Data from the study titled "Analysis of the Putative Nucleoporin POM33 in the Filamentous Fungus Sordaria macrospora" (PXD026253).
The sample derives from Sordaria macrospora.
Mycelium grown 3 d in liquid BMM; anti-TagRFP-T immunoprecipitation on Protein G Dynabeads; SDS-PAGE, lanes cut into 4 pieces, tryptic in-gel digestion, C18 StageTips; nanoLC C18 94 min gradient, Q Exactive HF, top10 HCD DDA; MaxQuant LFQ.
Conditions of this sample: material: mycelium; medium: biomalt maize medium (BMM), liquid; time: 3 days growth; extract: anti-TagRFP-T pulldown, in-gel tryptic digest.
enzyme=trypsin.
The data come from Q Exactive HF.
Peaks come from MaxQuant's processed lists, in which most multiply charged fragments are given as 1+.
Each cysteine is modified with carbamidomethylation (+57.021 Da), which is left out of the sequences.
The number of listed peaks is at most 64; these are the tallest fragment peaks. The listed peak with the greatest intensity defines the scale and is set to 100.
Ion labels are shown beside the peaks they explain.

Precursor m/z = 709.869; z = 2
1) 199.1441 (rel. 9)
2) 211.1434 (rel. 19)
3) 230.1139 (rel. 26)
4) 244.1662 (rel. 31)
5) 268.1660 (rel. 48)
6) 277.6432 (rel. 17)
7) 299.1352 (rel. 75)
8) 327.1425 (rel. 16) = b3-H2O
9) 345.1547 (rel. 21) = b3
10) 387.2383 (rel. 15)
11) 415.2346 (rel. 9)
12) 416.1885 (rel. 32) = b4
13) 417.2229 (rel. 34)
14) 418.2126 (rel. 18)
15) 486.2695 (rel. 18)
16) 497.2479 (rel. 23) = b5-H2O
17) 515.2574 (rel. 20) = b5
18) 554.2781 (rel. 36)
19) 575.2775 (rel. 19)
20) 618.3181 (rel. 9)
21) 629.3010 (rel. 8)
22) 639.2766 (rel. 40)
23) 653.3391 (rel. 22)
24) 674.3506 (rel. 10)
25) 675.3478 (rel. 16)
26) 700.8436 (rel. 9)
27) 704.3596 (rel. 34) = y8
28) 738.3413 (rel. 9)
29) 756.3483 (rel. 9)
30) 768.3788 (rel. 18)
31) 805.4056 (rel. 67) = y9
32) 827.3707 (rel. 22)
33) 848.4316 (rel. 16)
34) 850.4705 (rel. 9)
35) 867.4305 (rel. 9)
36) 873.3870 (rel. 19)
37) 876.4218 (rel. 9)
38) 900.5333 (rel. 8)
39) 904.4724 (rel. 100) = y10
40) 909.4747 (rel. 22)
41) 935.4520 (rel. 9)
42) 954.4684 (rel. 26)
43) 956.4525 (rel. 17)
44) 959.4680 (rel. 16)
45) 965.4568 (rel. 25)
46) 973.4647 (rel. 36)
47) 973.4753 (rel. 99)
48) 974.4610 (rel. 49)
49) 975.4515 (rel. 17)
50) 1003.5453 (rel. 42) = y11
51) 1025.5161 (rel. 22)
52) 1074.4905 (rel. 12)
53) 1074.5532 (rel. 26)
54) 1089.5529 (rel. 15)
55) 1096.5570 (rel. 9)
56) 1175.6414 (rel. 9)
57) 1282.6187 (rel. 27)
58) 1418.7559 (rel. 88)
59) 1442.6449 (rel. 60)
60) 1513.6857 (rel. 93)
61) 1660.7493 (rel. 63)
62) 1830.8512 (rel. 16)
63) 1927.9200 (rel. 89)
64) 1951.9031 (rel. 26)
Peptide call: GTWAVVTGASDGLGK (strong, 90%)
Modified residues: none; Chemical formula: C62H99N17O21; Share of listed intensity explained: 19%; Backbone bonds with an ion: 5 of 14; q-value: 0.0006; Observed mass: 1417.723 Da